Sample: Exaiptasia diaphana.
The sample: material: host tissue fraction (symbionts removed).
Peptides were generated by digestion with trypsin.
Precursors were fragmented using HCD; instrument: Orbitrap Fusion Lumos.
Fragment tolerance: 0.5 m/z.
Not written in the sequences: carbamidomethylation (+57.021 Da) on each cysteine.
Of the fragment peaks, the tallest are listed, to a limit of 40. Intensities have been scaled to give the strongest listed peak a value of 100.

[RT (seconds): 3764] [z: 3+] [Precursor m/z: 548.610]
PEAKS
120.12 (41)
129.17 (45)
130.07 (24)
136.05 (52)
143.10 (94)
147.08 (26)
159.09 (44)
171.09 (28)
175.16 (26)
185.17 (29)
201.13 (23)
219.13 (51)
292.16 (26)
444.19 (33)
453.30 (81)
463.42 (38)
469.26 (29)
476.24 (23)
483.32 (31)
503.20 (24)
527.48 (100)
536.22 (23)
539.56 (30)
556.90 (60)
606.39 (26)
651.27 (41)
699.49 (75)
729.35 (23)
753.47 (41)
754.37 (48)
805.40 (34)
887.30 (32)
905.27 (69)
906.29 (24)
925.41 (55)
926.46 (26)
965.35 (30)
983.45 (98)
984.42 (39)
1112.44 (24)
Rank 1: M(+15.99)VDAVFADKDTLFR
Est. probability: 99%
Mods: oxidation on M1
Theoretical neutral mass: 1642.8025 Da
Matched intensity: 26%
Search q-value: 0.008
From protein: Glyoxylate reductase/hydroxypyruvate reductase (A0A913XUT6)
Organism: Exaiptasia diaphana
Measured neutral mass: 1642.808 Da
Order not fixed by the main ion series: M1-V2, D3-A4, A7-K9, T11-F13
Peak identities: 699.49 = y12^2, 556.90 = y9^2, 219.13 = a2, 120.12 = imm. F, 651.27 = y5, 483.32 = y8^2, 965.35 = y8, 175.16 = y1, 606.39 = y10^2, 1112.44 = y9, 536.22 = y4